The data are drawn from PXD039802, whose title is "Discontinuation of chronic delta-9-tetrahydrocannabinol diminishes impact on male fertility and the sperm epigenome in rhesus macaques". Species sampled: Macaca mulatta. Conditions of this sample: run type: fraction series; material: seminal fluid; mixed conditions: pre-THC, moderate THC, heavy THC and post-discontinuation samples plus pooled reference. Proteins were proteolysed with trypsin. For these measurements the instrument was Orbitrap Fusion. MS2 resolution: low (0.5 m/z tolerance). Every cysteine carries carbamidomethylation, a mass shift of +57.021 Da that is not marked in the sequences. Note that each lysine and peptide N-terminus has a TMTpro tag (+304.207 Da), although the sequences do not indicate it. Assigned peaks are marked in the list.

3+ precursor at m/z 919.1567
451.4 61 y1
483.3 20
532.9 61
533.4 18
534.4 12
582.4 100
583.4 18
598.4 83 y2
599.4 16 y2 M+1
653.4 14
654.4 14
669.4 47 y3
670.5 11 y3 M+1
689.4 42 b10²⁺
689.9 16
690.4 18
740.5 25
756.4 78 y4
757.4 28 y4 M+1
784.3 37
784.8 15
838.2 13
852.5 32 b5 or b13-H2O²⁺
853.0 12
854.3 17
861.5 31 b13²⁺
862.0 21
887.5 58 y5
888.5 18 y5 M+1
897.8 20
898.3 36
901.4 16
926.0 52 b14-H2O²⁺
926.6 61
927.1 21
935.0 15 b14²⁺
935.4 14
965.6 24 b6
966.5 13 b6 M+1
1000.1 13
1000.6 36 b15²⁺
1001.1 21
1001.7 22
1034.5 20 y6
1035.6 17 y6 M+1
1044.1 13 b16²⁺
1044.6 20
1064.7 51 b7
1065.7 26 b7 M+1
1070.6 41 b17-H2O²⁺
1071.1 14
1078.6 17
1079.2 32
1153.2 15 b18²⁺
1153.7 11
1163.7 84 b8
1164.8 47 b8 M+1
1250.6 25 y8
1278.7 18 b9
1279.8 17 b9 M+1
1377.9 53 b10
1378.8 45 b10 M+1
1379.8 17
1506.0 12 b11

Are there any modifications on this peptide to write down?
Yes, this peptide has oxidation on M18.

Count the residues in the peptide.
Number of residues: 19.

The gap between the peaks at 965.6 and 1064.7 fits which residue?
That is a gap of 99.1, so it matches valine (V) (residue mass 99.1).

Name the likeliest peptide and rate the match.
{"ALFTDLVVDVQDTFMSAM[+15.9949]K": 0.99}

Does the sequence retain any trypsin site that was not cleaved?
None.

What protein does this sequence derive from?
Serpin family A member 5 (SERPINA5, A0A5F8AF89), residues 235 to 253; it is shared, with other genes numbering 1.

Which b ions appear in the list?
b6, b7, b8, b9, b10, b11, b13, b14, b15, b16 and b18.